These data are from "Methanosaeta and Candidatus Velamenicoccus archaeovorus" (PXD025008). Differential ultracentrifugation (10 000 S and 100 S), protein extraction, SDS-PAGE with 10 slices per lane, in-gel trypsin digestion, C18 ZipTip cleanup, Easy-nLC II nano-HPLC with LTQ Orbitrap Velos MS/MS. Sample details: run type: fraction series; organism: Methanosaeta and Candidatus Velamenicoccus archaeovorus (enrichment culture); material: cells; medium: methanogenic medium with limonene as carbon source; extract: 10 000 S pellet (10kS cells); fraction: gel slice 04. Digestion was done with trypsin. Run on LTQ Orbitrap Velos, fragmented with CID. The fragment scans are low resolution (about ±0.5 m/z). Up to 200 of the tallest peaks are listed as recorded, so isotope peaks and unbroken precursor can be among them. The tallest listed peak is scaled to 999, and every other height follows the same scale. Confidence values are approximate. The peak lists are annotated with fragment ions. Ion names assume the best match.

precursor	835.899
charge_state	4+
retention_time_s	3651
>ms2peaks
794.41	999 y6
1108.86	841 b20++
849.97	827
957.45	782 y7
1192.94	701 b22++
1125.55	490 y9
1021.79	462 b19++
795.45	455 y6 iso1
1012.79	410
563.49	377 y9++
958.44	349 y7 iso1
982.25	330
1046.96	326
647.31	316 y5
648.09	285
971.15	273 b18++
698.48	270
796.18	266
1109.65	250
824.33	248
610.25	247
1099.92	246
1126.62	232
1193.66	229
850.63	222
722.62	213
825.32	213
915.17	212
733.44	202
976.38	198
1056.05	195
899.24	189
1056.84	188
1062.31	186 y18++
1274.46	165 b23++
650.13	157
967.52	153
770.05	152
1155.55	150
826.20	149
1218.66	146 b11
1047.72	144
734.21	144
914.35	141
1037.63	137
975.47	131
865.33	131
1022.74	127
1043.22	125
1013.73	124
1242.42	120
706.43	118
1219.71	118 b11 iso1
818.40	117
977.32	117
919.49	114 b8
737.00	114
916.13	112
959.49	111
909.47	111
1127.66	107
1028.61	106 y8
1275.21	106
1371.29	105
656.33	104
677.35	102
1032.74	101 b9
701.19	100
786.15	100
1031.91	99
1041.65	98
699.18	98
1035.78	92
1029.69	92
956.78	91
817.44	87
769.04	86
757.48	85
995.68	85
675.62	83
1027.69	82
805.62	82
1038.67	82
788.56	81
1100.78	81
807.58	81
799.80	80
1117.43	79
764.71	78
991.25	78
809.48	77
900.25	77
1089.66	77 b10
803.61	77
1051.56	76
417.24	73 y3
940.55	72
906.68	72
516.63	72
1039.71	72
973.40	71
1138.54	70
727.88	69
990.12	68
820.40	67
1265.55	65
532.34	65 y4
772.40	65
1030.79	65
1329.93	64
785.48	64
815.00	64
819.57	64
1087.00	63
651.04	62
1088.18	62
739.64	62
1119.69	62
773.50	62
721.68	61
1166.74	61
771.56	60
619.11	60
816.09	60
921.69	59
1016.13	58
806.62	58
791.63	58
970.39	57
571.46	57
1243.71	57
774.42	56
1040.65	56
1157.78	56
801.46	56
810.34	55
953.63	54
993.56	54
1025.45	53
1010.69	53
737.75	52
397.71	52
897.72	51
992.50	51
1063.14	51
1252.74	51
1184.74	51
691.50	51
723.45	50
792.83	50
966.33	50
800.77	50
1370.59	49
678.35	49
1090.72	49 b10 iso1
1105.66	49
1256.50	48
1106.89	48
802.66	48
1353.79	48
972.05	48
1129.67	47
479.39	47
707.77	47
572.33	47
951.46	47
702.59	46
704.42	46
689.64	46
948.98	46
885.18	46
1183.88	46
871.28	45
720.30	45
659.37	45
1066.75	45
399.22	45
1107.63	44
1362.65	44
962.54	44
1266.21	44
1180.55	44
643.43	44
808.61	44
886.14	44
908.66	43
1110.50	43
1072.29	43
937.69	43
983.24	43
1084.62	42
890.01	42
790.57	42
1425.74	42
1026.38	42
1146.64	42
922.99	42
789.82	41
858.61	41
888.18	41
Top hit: IKQDAEAYLGEPVNEAVITC(pam)PAYFDDNQR
Probability: 0.99
Modified residues: propionamide on C20; Elemental formula: C146H222N38O50S; Backbone bonds with an ion: 13 of 28; Residues whose order the peaks leave open: I1-Y8, P12-I18, N27-R29